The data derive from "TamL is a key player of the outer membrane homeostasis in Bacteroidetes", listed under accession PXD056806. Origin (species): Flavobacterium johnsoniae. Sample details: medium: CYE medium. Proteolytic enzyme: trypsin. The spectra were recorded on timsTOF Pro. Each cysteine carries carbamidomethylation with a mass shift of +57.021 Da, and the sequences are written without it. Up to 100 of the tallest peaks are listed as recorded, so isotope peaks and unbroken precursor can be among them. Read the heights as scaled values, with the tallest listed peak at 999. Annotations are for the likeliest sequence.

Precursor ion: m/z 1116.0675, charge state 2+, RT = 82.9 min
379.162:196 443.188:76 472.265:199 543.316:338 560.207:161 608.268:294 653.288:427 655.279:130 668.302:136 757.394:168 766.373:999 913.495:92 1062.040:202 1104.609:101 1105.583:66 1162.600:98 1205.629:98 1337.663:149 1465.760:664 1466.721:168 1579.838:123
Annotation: 543.316 y5, 653.288 b6, 766.373 b7, 1104.609 y10, 1205.629 y11, 1465.760 y13
Proposed sequence: ADGYFVLPYTIGDYLAPDIK (90%)
Elemental formula: C107H155N21O31 | Calculated mass: 2230.1198 Da | Error: +0.3 ppm | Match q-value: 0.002 | Measured neutral mass: 2230.120 Da | Order not fixed by the main ion series: A1-V6, P8-Y9, I11-L15, A16-K20